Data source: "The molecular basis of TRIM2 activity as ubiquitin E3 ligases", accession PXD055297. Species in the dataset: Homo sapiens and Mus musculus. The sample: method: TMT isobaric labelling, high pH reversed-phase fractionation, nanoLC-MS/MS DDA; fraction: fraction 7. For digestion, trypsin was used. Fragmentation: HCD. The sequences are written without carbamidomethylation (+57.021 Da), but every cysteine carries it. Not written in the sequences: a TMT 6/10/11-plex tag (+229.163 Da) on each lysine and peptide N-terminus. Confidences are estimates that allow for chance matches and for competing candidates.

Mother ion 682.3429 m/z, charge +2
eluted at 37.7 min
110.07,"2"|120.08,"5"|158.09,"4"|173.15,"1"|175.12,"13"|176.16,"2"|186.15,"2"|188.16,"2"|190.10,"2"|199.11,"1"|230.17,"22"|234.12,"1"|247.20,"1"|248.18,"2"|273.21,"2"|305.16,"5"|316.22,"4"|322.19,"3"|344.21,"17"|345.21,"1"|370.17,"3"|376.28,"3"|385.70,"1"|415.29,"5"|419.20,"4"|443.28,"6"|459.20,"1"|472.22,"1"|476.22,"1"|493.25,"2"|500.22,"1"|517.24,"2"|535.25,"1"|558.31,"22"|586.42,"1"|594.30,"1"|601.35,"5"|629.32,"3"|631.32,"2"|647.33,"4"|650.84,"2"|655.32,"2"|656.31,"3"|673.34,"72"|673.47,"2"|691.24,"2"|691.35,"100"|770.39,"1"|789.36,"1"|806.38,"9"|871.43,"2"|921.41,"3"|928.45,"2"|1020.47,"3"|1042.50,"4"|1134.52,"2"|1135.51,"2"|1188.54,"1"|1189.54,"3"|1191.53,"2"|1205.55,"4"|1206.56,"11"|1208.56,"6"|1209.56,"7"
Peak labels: {"175.12": "y1", "322.19": "y2", "493.25": "y4", "594.30": "y5", "691.35": "y6", "806.38": "y7", "921.41": "y8", "1020.47": "y9", "344.21": "b1", "443.28": "b2", "558.31": "b3", "673.34": "b4", "770.39": "b5", "871.43": "b6", "928.45": "b7", "1042.50": "b8", "158.09": "y1-NH3", "305.16": "y2-NH3", "419.20": "y3-NH3", "476.22": "y4-NH3", "789.36": "y7-NH3", "655.32": "b4-H2O", "656.31": "b4-NH3", "316.22": "a1", "415.29": "a2", "199.11": "int(PT)", "370.17": "int(PTGN)", "517.24": "int(PTGNF)", "120.08": "immonium F", "230.17": "intact tag"}
First choice: NVDDPTGNFR (prob. 0.99)
Mods: only the fixed ones
Explained intensity: 79%
Backbone bonds with an ion: 9 of 9
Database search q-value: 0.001
Termini: one end was not made by the enzyme
Stretches of unproven order: none